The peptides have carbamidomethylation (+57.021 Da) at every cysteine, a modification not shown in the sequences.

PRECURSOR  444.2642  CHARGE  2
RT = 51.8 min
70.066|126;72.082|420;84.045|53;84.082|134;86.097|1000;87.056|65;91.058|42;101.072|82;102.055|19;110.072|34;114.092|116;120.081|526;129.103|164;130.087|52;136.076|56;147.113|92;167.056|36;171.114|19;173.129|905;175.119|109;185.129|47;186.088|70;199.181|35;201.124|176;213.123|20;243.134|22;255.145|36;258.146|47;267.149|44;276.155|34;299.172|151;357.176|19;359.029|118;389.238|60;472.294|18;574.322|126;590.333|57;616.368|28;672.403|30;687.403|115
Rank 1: SLLGQLEK [very strong, 98%]
Mods: none
Share of listed intensity explained: 63%
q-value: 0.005
Fragment assignments: 86.097 imm. L/I; 173.129 a_2; 201.124 b_2; 129.103 y_1-H2O; 299.172 internal LGQ; 84.082 imm. K-NH3; 574.322 y_5; 687.403 y_6; 147.113 y_1; 101.072 imm. Q; 186.088 internal GQ; 389.238 y_3; 84.045 imm. E-H2O; 130.087 y_1-NH3; 258.146 y_2-H2O; 276.155 y_2; 243.134 internal LE; 171.114 internal LG; 102.055 imm. E

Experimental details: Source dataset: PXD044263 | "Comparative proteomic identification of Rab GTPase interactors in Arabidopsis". The sample was prepared from Arabidopsis thaliana. The sample: strain: Col-0; material: roots; treatment: naphthyl acetic acid; dose: 5 µM; time: 3 days after treatment (17 days growth); medium: 0.3x Murashige and Skoog, 1% sucrose, liquid; extract: anti-GFP co-immunoprecipitation of crosslinked microsomes. Protein cleavage by trypsin. Which instrument? Q Exactive.